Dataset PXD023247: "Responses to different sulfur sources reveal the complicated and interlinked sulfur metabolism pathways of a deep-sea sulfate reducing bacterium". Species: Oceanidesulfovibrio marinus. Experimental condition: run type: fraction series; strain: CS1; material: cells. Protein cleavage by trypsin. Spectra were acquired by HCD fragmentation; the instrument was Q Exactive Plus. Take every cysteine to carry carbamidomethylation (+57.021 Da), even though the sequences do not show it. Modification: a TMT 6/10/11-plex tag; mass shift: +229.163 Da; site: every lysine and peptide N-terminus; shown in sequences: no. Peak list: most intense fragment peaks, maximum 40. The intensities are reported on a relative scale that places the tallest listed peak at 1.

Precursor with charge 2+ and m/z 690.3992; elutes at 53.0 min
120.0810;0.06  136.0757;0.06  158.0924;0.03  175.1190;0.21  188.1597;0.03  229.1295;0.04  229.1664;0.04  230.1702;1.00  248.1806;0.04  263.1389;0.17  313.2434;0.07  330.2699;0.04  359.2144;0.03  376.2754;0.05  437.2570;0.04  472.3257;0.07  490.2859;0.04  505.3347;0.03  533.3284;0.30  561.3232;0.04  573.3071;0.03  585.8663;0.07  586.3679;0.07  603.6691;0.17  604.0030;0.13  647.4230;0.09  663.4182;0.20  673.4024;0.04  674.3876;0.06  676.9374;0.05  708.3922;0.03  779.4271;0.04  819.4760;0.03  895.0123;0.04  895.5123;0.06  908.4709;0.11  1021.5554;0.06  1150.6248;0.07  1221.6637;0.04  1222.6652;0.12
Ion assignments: 175.1190: y1 +R, 472.3257: y4 +LLA, 819.4760: y7 +FAE, 490.2859: b2 +PY, 561.3232: b3 +A, 708.3922: b4 +F, 779.4271: b5 +A, 908.4709: b6 +E, 1021.5554: b7 +L, 158.0924: y1-NH3, 229.1295: y2-NH3, 533.3284: a3, 120.0810: imm(F), 136.0757: imm(Y), 230.1702: tag ion
Candidate peptides:
  PYAFAELLAR, near certain
Elemental formula: C63[13C]4H103N14[15N]O16; Share of listed intensity explained: 54%; Bonds covered: 7 of 9; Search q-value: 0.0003; Species: Oceanidesulfovibrio marinus